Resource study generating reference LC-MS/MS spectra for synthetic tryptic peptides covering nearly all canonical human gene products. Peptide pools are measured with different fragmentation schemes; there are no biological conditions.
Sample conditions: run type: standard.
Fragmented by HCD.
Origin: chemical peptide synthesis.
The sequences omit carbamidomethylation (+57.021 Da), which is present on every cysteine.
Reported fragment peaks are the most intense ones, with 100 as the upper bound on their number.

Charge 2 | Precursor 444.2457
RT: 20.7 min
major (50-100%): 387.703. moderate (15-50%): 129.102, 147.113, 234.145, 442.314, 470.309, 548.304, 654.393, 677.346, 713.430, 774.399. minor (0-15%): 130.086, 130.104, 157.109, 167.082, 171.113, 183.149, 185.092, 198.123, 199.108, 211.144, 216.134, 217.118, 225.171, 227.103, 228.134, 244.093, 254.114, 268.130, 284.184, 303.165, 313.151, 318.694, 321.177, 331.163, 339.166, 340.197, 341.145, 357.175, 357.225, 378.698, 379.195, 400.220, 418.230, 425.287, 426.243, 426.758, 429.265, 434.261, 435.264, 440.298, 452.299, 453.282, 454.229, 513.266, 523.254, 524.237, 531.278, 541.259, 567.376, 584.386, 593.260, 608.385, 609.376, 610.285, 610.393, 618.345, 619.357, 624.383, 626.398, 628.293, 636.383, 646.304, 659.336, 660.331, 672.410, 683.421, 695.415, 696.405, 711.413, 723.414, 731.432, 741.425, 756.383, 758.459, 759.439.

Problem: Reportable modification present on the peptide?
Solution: Negative.

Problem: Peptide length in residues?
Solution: 8 amino acid residues.

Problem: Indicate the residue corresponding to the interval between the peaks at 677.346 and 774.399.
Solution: The residue mass of proline (P) is 97.053, which matches the gap of 97.053.

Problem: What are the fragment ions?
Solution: y1-H2O = 129.102 | y1-NH3 = 130.086 | y1 = 147.113 | a2 = 183.149 | int PE-CO = 199.108 | b2 = 211.144 | y2-H2O = 216.134 | y2-NH3 = 217.118 | int PE = 227.103 | int NL = 228.134 | y2 = 234.145 | int EN = 244.093 | y3-H2O = 303.165 | y3 = 321.177 | int ENL-H2O = 339.166 | int PEN = 341.145 | int ENL = 357.175 | y7-H2O²⁺ = 378.698 | y7²⁺ = 387.703 | y4 = 434.261 | b4 = 454.229 | y5-NH3 = 531.278 | int PENLS = 541.259 | y5 = 548.304 | int PENLSS = 628.293 | y6-H2O = 659.336 | y6 = 677.346 | y7-H2O = 756.383 | y7 = 774.399

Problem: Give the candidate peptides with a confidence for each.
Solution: LPENLSSK
Reliability: 99%
Runners-up: none found